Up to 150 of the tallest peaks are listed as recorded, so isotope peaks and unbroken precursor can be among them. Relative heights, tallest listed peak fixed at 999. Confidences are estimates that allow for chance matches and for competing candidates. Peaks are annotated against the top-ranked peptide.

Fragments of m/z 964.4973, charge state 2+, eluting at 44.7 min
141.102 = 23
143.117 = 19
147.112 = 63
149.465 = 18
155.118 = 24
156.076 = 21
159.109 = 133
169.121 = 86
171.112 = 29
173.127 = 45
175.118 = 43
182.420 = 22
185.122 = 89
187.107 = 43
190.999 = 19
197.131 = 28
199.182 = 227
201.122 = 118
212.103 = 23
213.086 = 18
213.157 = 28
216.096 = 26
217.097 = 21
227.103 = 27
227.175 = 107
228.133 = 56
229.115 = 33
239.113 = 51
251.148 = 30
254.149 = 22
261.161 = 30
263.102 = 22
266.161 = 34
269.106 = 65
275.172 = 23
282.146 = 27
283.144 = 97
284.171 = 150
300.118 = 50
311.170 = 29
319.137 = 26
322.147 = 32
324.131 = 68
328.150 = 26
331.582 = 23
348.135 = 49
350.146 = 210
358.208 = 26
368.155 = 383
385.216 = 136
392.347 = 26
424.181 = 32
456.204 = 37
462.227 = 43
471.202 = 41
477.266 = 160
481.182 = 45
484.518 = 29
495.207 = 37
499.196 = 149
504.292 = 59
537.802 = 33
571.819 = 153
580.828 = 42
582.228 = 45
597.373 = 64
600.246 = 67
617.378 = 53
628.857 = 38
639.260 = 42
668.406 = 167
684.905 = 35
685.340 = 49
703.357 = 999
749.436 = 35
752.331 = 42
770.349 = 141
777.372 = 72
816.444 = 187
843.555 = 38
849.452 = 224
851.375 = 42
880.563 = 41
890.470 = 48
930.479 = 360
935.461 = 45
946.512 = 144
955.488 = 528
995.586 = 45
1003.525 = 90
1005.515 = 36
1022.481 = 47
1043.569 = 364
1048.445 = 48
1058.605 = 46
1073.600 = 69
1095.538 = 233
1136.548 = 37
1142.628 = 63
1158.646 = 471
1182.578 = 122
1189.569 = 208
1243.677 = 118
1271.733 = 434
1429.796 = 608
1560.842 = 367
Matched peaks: 147.112 = y1 +K | 284.171 = y2 +H | 385.216 = y3 +T | 597.373 = y5 +VL | 668.406 = y6 +A | 880.563 = y8 +LV | 995.586 = y9 +D | 1158.646 = y10 +Y | 1271.733 = y11 +I | 1429.796 = y13 +TG | 1560.842 = y14 +M | 849.452 = y15^2+ +H | 368.155 = b3 +ETH | 499.196 = b4 +M | 600.246 = b5 +T | 770.349 = b7 +GI | 1048.445 = b9 +YD | 266.161 = y2-H2O | 213.086 = b2-H2O | 350.146 = b3-H2O | 481.182 = b4-H2O | 582.228 = b5-H2O | 639.260 = b6-H2O | 752.331 = b7-H2O | 471.202 = a4 | 955.488 = parent-H2O^2+ | 143.117 = GI-CO internal | 171.112 = GI internal | 213.157 = LV internal | 239.113 = TH internal | 269.106 = HM internal
First choice: ETHMTGIYDLVAVLTHK 0.99
Molecular formula: C86H138N22O26S; Intensity explained: 44%; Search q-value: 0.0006; Measured neutral mass: 1926.980 Da; Residues whose order the peaks leave open: E1-T2, L10-V11, V13-L14

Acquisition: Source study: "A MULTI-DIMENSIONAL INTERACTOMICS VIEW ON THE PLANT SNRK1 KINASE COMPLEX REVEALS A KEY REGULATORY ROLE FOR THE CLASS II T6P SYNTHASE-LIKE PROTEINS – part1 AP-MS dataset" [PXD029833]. The origin of the sample is Arabidopsis thaliana. For digestion, trypsin was used.